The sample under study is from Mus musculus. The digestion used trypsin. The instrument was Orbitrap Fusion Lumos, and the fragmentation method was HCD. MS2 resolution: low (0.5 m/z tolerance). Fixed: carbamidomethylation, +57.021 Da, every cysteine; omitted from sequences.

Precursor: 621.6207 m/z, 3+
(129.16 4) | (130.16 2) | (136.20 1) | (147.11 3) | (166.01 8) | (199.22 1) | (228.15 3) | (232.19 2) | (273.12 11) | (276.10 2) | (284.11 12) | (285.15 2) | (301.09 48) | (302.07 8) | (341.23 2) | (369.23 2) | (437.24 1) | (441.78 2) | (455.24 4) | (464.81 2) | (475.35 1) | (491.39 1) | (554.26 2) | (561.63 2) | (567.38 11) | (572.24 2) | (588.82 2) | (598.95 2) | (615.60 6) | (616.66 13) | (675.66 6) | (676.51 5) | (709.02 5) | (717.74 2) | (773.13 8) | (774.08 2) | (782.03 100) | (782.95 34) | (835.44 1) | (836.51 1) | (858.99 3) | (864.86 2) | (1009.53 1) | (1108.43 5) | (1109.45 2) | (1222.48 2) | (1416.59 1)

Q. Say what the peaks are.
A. 147.11 -> y1 +K, 276.10 -> y2 +E, 554.26 -> y4 +MF, 441.78 -> y7++ +GRD, 1108.43 -> y9 +PE, 1222.48 -> y10 +N, 675.66 -> y11++ +K, 782.03 -> y13++ +PD, 301.09 -> b2 +YH, 858.99 -> b14++, 129.16 -> y1-H2O, 773.13 -> y13-H2O++, 284.11 -> b2-NH3, 588.82 -> b10-H2O++, 273.12 -> a2, 615.60 -> prec-H2O+++, 1109.45 -> y9 M+1

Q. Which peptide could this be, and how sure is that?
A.
- YHPDKNPEGRDMFEK	99%

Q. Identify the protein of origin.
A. DnaJ heat shock protein family (Hsp40) member C13 (Dnajc13, D4AFX7), residues 1336 to 1350.